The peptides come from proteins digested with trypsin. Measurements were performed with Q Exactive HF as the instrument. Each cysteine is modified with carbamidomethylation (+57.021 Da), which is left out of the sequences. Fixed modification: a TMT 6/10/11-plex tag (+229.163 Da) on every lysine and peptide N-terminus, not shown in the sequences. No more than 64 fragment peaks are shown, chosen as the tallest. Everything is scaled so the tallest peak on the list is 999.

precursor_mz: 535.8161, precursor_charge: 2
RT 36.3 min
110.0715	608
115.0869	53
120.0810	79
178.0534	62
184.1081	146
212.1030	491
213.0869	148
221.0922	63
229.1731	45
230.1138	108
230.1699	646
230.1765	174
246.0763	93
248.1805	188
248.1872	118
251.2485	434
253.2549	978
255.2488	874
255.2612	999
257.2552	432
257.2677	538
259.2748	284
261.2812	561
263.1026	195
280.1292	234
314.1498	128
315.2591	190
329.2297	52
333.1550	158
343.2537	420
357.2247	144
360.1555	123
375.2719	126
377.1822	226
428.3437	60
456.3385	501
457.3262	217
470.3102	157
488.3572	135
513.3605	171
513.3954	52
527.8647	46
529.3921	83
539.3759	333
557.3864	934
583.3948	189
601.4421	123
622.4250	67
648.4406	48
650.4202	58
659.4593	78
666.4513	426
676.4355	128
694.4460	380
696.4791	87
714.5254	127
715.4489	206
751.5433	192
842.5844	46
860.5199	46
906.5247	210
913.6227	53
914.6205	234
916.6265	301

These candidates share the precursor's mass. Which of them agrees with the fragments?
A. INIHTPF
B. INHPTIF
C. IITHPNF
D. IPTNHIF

C
Per candidate, the matched b and y ions number 1 for A, 1 for B, 6 for C and 1 for D.

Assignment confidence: probable
Ion assignments:
- y2, 280.1292
- y3, 377.1822
- b1, 343.2537
- b2, 456.3385
- b3, 557.3864
- b4, 694.4460
- y2-NH3, 263.1026
- y3-NH3, 360.1555
- b3-H2O, 539.3759
- b4-H2O, 676.4355
- a1, 315.2591
- a2, 428.3437
- a3, 529.3921
- a4, 666.4513
- imm(H), 110.0715
- imm(F), 120.0810
- cleaved tag, 230.1699